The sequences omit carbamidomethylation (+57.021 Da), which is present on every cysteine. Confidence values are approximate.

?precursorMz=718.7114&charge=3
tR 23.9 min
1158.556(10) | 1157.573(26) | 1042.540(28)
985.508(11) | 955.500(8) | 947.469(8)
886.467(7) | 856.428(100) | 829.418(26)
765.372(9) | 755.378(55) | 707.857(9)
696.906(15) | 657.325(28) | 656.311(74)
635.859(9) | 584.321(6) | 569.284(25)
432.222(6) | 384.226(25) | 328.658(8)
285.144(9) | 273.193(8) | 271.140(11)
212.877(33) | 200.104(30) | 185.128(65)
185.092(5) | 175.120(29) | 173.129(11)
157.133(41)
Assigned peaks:
ion	m/z
y(1)	175.120
y(3)	432.222
y(4)	569.284
y(4)++	285.144
y(5)	656.311
y(5)++	328.658
y(6)	755.378
y(7)	856.428
y(8)	955.500
y(9)	1042.540
y(10)	1157.573
y(12)++	707.857
y(13)++	765.372
y(14)++	829.418
y(17)++	985.508
b(2)	185.128
b(4)	384.226
a(2)	157.133
internal AQ	200.104
internal AAQ	271.140
Proposed sequence: LAAQIKDEKDSVTVSHQER - high
Modifications: none; Error: +2.2 ppm; Matched intensity: 81%; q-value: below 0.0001; Organism: Dreissena polymorpha; Observed mass: 2153.112 Da; Residues the ladder does not order: L1-A2, A3-Q4, E8-K9, Q17-E18

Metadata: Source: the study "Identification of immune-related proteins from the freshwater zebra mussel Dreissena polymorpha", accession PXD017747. The sample is from Dreissena polymorpha. Proteins were subjected to digestion with trypsin. Tandem mass spectra were obtained on Q Exactive HF.